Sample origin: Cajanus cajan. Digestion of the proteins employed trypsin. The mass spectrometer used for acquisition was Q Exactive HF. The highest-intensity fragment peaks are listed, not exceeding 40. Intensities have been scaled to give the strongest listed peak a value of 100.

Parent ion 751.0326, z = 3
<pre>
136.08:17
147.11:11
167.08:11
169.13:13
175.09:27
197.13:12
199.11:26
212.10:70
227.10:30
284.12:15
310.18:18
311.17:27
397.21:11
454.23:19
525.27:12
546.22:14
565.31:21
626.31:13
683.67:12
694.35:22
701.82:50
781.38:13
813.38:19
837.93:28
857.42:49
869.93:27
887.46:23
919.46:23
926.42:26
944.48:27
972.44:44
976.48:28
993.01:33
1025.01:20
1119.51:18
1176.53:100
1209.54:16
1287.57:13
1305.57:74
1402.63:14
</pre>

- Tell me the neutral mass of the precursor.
  Result 2250.076 Da; calc: (m/z − 1.00728) × 3.

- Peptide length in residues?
  21 residues in total.

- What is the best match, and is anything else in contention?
  1. AMPNVLM(ox)LRPADGNETAGSYK 99%

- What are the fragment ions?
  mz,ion
147.11,y1
310.18,y2
397.21,y3
199.11,y3(2+)
454.23,y4
525.27,y5
626.31,y6
926.42,y9
1209.54,y12
869.93,y16(2+)
919.46,y17(2+)
976.48,y18(2+)
1025.01,y19(2+)
683.67,y19(3+)
837.93,y16-CH4SO(2+)
887.46,y17-CH4SO(2+)
944.48,y18-CH4SO(2+)
993.01,y19-CH4SO(2+)
175.09,a2
284.12,internal PAD
311.17,internal PNV
136.08,imm. Y
Apparently also in the isolation window: VPEGFDYELYNR/2 at m/z 751.35, with b2 197.13, y4 565.31, y5 694.35, y6 857.42, y7 972.44, y8 1119.51, y9 1176.53, y10 1305.57, y11 1402.63